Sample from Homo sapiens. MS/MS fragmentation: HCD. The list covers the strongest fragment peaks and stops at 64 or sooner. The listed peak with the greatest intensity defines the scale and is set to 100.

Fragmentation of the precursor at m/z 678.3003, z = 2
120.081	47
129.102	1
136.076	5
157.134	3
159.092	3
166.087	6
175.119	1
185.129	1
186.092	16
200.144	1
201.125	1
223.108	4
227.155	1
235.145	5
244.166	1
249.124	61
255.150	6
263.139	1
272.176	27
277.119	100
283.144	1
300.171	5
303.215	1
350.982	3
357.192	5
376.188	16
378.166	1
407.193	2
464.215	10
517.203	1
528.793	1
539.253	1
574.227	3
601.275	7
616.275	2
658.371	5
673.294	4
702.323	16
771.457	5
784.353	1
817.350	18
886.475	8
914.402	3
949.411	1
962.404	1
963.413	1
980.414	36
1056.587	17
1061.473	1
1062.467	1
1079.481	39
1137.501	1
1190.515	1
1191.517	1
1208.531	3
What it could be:
* FEVYDTHGPSGF [near certain, 99%]
Molecular formula: C63H82N14O20; Share of listed intensity explained: 75%; Source protein: Copine-7 (CPNE7, Q9UBL6); Location: 91-102; Taxon: Homo sapiens; Neutral mass: 1354.586 Da; Residues whose order the peaks leave open: P9-S10
Assignments: {"b2": 277.119, "a2": 249.124, "imm F": 120.081, "y10": 1079.481, "y9": 980.414, "y8": 817.350, "b3": 376.188, "y7": 702.323, "y5": 464.215, "y6": 601.275, "y1": 166.087, "imm Y": 136.076, "internal-VY-28": 235.145, "y2": 223.108, "y11": 1208.531, "y4": 407.193, "internal-YDTH": 517.203, "y9-18+i": 963.413, "internal-VY": 263.139, "internal-VYD": 378.166, "y9-18": 962.404, "b11+i": 1191.517, "y10-18+i": 1062.467, "b11": 1190.515, "b4": 539.253, "y10-18": 1061.473, "b8": 949.411}